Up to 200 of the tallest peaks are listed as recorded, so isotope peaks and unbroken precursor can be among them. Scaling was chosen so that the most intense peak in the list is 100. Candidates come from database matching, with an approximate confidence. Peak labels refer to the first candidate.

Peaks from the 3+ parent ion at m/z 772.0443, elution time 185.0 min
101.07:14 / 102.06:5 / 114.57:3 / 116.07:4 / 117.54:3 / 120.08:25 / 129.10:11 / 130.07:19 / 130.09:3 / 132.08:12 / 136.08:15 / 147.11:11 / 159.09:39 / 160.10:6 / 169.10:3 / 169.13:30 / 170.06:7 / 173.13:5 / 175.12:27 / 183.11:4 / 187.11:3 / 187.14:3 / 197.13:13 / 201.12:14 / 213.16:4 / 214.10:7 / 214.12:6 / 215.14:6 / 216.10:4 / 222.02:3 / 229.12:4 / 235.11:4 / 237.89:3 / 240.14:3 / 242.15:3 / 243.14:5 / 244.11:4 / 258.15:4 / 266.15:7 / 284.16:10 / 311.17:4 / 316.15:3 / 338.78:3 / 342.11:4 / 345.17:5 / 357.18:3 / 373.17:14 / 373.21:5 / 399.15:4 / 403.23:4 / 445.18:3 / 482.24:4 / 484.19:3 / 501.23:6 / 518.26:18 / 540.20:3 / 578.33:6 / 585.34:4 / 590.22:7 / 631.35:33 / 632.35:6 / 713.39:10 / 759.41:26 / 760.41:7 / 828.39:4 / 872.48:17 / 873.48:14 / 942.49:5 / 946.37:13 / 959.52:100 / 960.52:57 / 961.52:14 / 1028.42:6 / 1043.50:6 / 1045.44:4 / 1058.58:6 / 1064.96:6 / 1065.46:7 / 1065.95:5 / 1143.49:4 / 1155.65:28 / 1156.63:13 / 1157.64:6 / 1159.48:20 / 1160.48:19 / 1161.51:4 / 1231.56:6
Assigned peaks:
immonium Q: 101.07
immonium W: 159.09
immonium W 13C: 160.10
int VS-H2O: 169.10
int PV-CO: 169.13
int SL-CO: 173.13
y1: 175.12
int SL-H2O: 183.11
int VS: 187.11
int PV: 197.13
int SL: 201.12
int VN: 214.12
int QS: 216.10
int LD: 229.12
int LQ: 242.15
int VNP: 311.17
a2: 345.17
int QLD: 357.18
b2: 373.17
y3: 403.23
b3: 501.23
y4: 518.26
y10^2+: 578.33
y5: 631.35
y5 13C: 632.35
y6: 759.41
y6 13C: 760.41
y7: 872.48
y7 13C: 873.48
y8-NH3: 942.49
b7: 946.37
y8: 959.52
y8 13C: 960.52
y8 13C2: 961.52
b8-NH3: 1028.42
b8: 1045.44
y9: 1058.58
y10: 1155.65
b9: 1159.48
b9 13C: 1160.48
Proposed peptides: {"WWQSQN[Deamidated]DVNPVSLQLDLDR": 0.60, "WWQSQ[Deamidated]NDVNPVSLQLDLDR": 0.35}
The peaks do not settle the modification site.
Source protein: Laminin subunit beta-3 (LAMB3, Q13751)
Protein positions: 94-112
Observed mass: 2313.111 Da

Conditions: Sample from Homo sapiens. Digestion of the proteins employed trypsin. The peptide ions were fragmented by HCD.